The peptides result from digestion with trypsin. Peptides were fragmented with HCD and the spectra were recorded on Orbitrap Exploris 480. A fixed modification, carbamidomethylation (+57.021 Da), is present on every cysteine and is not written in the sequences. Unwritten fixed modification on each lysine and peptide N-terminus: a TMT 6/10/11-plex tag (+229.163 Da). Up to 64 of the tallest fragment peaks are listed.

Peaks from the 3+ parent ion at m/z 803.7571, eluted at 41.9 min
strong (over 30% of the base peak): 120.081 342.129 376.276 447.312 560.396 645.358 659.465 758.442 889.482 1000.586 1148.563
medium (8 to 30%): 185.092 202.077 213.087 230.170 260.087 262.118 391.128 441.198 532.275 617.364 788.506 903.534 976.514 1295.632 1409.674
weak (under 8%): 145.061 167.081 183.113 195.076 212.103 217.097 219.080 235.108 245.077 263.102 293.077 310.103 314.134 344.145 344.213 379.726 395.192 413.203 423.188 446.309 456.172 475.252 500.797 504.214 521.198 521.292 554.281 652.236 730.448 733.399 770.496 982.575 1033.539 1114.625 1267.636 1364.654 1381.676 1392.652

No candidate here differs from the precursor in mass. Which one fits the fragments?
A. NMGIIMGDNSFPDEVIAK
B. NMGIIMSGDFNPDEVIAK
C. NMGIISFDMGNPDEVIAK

Answer: B
Totals of matched b and y ions: 16 for A, 20 for B and 17 for C.

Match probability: 0.99
Fragment ions:
  120.081 imm(F)
  145.061 internal SG
  185.092 internal PD-28
  212.103 internal NP
  213.087 internal PD
  219.080 internal MS
  230.170 cleaved tag
  235.108 internal DF-28
  245.077 internal DE
  260.087 internal SGD
  262.118 internal FN
  263.102 internal DF
  342.129 internal PDE
  344.145 internal DEV
  344.213 b1
  376.276 y1
  391.128 internal MSGD
  441.198 internal PDEV
  447.312 y2
  456.172 internal NPDE
  475.252 b2
  500.797 y7^2
  532.275 b3
  554.281 internal PDEVI
  560.396 y3
  617.364 a4
  645.358 b4
  659.465 y4
  730.448 a5
  758.442 b5
  770.496 y5-18
  788.506 y5
  889.482 b6
  903.534 y6
  976.514 b7
  982.575 y7-18
  1000.586 y7
  1033.539 b8
  1114.625 y8
  1148.563 b9
  1267.636 a10
  1295.632 b10
  1381.676 a11
  1392.652 b11-17
  1409.674 b11